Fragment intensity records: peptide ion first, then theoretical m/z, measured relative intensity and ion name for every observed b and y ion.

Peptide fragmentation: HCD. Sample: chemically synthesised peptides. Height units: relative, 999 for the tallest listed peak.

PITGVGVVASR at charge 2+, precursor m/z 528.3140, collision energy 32
175.1190,41 y1
211.1441,300 b2
262.1510,13 y2
312.1918,107 b3
333.1881,32 y3
369.2133,97 b4
432.2565,58 y4
468.2816,39 b5
479.7876,9 y10++
525.3031,14 b6
531.3250,38 y5
588.3464,341 y6
687.4148,60 y7
744.4363,271 y8
845.4839,999 y9
958.5680,129 y10

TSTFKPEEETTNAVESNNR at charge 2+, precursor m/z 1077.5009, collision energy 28
175.1190,20 y1
290.1347,163 b3
437.2031,334 b4
490.2368,164 y4
565.2980,284 b5
619.2794,172 y5
662.3508,24 b6
718.3478,68 y6
789.3849,36 y7
791.3934,38 b7
795.3555,69 y14++
859.4030,450 y15++
903.4279,62 y8
920.4360,95 b8
932.9372,170 y16++
933.4236,91 b17++
983.4611,146 y17++
1004.4756,24 y9
1026.9771,31 y18++
1049.4786,110 b9
1105.5232,140 y10
1234.5658,129 y11
1363.6084,71 y12
1535.7224,33 b14
1589.7037,999 y14
1664.7650,28 b15

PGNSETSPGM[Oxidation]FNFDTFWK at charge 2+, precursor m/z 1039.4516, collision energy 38
147.1128,340 y1
155.0815,524 b2
269.1244,999 b3
333.1921,879 y2
356.1565,481 b4
480.2605,331 y3
485.1991,356 b5
581.3082,383 y4
586.2467,112 b6
673.2787,196 b7
696.3351,243 y5
827.3530,49 b9
843.4036,141 y6
957.4465,196 y7
974.3884,52 b10
1104.5149,141 y8
1405.6245,53 y11

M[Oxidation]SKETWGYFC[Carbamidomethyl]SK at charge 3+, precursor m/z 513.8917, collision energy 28
147.1128,47 y1
234.1448,75 y2
235.0747,24 b2
271.1256,57 y4++
297.1336,15 b5++
352.6573,133 y5++
363.1697,13 b3
381.1680,72 y6++
390.1733,97 b6++
394.1755,239 y3
418.6840,30 b7++
474.2076,45 y7++
492.2122,50 b4
500.2157,11 b8++
541.2439,826 y4
593.2599,241 b5
653.3002,37 y10++
696.8163,61 y11++
704.3073,337 y5
761.3287,999 y6
779.3392,60 b6
836.3607,132 b7
947.4080,42 y7
999.4241,18 b8
1048.4557,13 y8
1177.4983,10 y9

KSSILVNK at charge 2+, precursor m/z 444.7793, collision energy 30
147.1128,299 y1
216.1343,81 b2
261.1557,526 y2
303.1663,12 b3
360.2242,236 y3
416.2504,122 b4
473.3082,195 y4
529.3344,124 b5
586.3923,69 y5
628.4028,147 b6
673.4243,348 y6
742.4457,111 b7
760.4564,999 y7

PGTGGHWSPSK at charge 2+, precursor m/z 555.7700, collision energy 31
147.1128,295 y1
155.0815,398 b2
234.1448,258 y2
256.1292,174 b3
313.1506,48 b4
331.1976,999 y3
347.1588,8 b7++
370.1721,48 b5
371.1876,113 y6++
390.6748,81 b8++
399.6983,37 y7++
418.2296,567 y4
428.2090,83 y8++
439.2012,62 b9++
478.7329,358 y9++
482.7172,54 b10++
507.2310,737 b6
507.2436,737 y10++
604.3090,351 y5
693.3104,290 b7
741.3679,151 y6
780.3423,503 b8
798.3893,166 y7
855.4108,401 y8
877.3951,42 b9
956.4584,361 y9
964.4272,175 b10
1013.4799,732 y10

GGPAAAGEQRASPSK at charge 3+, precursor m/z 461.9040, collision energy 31
147.1128,598 y1
212.1030,410 b3
283.1401,710 b4
331.1976,582 y3
354.1772,338 b5
387.2169,600 y7++
480.2489,220 y9++
515.7675,778 y10++
527.2573,442 b12++
551.2860,999 y11++
586.8046,400 y12++
619.2996,279 b14++
635.3309,304 y13++
959.4905,418 y9
1030.5276,374 y10

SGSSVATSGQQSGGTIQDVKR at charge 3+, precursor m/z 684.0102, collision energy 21
145.0608,21 b2
232.0928,31 b3
319.1248,41 b4
418.1932,137 b5
489.2303,63 b6
590.2780,30 b7
658.8495,26 y12++
677.3101,42 b8
687.3602,139 y13++
730.8762,270 y14++
781.4001,491 y15++
816.9186,999 y16++
866.4528,204 y17++
909.9689,101 y18++
938.4557,24 b20++
953.4849,29 y19++

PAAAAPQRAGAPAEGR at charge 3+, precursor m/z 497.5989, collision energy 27
169.0972,269 b2
175.1190,15 y1
232.1404,72 y2
240.1343,174 b3
265.1401,24 y5++
311.1714,92 b4
382.2085,85 b5
382.2141,85 b8++
481.7620,23 b11++
529.2729,27 y5
555.2941,390 y11++
590.8127,254 y12++
626.3312,360 y13++
630.3282,41 b14++
661.8499,999 y14++
697.3684,626 y15++

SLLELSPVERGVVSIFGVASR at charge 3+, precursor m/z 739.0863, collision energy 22
175.1190,115 y1
201.1234,503 b2
314.2074,319 b3
333.1881,58 y3
432.2565,77 y4
443.2500,425 b4
489.2780,386 y5
556.3341,256 b5
591.3299,93 b11++
636.3464,749 y6
640.8641,319 b12++
643.3661,160 b6
690.3983,308 b13++
749.4304,84 y7
786.9465,729 y15++
830.4625,999 y16++
836.4625,228 y8
863.9905,126 b16++
887.0045,687 y17++
935.5309,227 y9
951.5258,681 y18++
1008.0678,557 y19++

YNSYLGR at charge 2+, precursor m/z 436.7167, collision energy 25
175.1190,29 y1
232.1404,153 y2
254.6475,3 y4++
278.1135,247 b2
345.2245,324 y3
355.1850,4 y6++
365.1456,44 b3
508.2878,205 y4
528.2089,3 b4
595.3198,999 y5
709.3628,447 y6

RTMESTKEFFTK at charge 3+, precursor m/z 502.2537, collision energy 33
147.1128,999 y1
248.1605,170 y2
389.1966,131 b3
395.2289,93 y3
482.2318,192 b8++
518.2391,341 b4
542.2973,100 y4
555.7661,110 b9++
605.2712,113 b5
671.3399,233 y5
706.3188,203 b6
799.4349,118 y6
834.4138,108 b7

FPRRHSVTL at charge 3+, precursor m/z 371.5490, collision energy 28
132.1019,652 y1
233.1496,298 y2
279.1690,34 b4++
347.6984,125 b5++
356.7086,26 y6++
391.2144,864 b6++
401.2296,17 b3
440.7487,956 b7++
483.2856,227 y8++
491.2725,999 b8++
557.3307,62 b4